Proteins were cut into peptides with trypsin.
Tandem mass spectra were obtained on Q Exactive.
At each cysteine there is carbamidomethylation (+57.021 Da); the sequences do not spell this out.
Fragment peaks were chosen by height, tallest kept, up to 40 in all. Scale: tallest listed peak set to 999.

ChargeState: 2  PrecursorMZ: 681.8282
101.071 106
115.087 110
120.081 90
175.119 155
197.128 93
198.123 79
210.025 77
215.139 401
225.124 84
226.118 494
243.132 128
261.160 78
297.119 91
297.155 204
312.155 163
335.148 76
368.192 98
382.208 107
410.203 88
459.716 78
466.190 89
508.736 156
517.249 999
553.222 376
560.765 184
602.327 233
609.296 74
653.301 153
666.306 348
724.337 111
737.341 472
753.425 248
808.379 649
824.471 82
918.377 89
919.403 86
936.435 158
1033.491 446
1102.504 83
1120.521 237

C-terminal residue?
The residue is arginine (R).

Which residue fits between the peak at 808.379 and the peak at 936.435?
Observed 128.056, residue mass 128.059, matched to glutamine (Q).

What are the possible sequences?
EISPQAALSMCR, almost certain, 99%

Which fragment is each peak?
175.119 y1, 335.148 y2, 466.190 y3, 553.222 y4, 666.306 y5, 737.341 y6, 808.379 y7, 936.435 y8, 1033.491 y9, 517.249 y9^2+, 1120.521 y10, 560.765 y10^2+, 243.132 b2, 919.403 y8-17, 459.716 y8-18^2+, 508.736 y9-17^2+, 1102.504 y10-18, 225.124 b2-18, 312.155 b3-18, 215.139 a2, 198.123 int(PQ-28), 226.118 int(PQ), 297.155 int(PQA), 368.192 int(PQAA), 101.071 imm. Q